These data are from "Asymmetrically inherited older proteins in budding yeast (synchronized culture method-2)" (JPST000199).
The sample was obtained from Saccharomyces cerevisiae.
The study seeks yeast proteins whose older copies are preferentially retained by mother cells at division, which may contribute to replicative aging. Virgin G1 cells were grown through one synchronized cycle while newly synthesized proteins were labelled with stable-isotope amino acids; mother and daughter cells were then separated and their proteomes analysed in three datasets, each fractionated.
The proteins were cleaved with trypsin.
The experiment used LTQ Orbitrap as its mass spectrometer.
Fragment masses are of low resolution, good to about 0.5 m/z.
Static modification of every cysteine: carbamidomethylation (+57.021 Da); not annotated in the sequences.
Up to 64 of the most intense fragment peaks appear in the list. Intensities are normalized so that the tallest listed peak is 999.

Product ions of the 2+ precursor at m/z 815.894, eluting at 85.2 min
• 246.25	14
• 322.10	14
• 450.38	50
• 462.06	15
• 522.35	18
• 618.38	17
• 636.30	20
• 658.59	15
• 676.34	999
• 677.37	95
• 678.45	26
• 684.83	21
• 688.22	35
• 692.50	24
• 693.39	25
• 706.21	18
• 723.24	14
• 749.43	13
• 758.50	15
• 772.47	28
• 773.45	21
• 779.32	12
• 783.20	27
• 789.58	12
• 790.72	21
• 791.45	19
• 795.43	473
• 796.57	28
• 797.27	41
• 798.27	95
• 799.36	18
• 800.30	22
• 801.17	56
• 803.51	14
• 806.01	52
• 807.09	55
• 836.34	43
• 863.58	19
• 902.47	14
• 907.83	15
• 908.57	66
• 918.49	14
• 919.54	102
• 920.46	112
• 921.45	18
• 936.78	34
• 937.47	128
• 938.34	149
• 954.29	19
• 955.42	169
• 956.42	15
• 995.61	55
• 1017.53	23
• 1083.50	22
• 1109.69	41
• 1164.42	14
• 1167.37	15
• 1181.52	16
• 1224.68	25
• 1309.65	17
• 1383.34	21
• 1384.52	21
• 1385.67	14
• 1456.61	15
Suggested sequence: FDGSDNSILPEGAFR[Label:13C(6)]
Est. probability: 75%
Close rivals: none
Measured neutral mass: 1629.773 Da
Fragment assignments:
676.34,y13-H2O++
795.43,y7
908.57,y8
995.61,y9
807.09,prec-H2O++
836.34,b8
1109.69,y10
796.57,y7 isotope
1224.68,y11
684.83,y13++